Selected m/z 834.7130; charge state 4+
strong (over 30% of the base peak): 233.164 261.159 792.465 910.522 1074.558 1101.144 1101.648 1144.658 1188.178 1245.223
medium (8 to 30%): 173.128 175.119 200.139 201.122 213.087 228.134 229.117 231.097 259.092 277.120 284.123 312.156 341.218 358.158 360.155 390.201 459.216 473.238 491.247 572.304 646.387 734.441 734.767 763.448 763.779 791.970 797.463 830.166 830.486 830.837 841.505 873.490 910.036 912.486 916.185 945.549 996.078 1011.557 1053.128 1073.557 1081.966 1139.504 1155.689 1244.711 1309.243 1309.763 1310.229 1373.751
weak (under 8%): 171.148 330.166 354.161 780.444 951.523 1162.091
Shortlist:
- LFETVEELSSPLTAHVTGRIPLWLTGSLLR (confidence 99%)
Chemical formula: C153H247N39O44; Theoretical neutral mass: 3334.8289 Da; Matched intensity: 68%; Protein match: Retinoid isomerohydrolase (RPE65, Q16518); Species: Homo sapiens; Precursor neutral mass: 3334.823 Da
Peak identities:
173.13,int. TV-CO
175.12,y1
201.12,int. TV
213.09,int. ET-H2O
229.12,int. VE
231.10,int. ET
233.16,a2
259.09,int. EE
261.16,b2
277.12,int. FE
312.16,int. ETV-H2O
330.17,int. ETV
358.16,int. VEE
390.20,b3
473.24,b4-H2O
491.25,b4
572.30,b5-H2O
646.39,y6
734.44,y20+++
763.45,y21+++
763.78,y21+++ isotope
791.97,y14++
792.47,y22+++
841.51,y15++
910.04,y16++
916.19,y25+++
945.55,y8
996.08,y18++
1101.14,y20++
1101.65,y20++ isotope
1144.66,y21++
1155.69,y10
1188.18,y22++
1244.71,y23++
1245.22,y23++ isotope
1309.24,y24++
1373.75,y25++

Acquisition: The specimen is from Homo sapiens. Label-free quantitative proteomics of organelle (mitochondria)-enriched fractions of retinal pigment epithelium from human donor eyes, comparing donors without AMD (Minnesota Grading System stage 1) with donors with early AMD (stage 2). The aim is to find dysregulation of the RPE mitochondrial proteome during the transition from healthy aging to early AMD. Sample conditions: material: retinal pigment epithelium, organelle-enriched fraction; clinical group: no AMD (Minnesota Grading System stage 1). Proteolysis was carried out with trypsin. The peptides were measured on Orbitrap Fusion Lumos.